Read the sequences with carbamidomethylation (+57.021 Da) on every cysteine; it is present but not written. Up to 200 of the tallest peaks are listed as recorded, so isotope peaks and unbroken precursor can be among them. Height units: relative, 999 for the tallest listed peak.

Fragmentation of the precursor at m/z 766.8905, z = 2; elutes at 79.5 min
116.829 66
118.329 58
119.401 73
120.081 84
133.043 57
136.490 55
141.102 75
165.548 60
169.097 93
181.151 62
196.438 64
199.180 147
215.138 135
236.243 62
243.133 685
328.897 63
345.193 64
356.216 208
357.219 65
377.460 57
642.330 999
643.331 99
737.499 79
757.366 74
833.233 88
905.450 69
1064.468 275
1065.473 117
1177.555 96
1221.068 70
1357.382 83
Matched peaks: 642.330 is y5; 757.366 is y6 +D; 1064.468 is y9 +GSY; 1177.555 is y10 +L; 243.133 is b2 +IE; 356.216 is b3 +L; 215.138 is a2; 357.219 is b3 M+1; 643.331 is y5 M+1; 1065.473 is y9 M+1
Likeliest peptide: IELLGSYDPQNQR
Confidence: 0.90
Modifications: none; Matched intensity: 64%; From protein: Low molecular weight phosphotyrosine protein phosphatase (ACP1, A0A671XJT3); Residues: 152-164; Species: Sparus aurata; Neutral mass: 1531.766 Da

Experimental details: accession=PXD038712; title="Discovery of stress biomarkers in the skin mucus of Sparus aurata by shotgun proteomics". Biological source: Sparus aurata. Conditions of this sample: material: skin mucus; treatment: hypoxia. The proteins were cleaved with trypsin. Instrument | Q Exactive.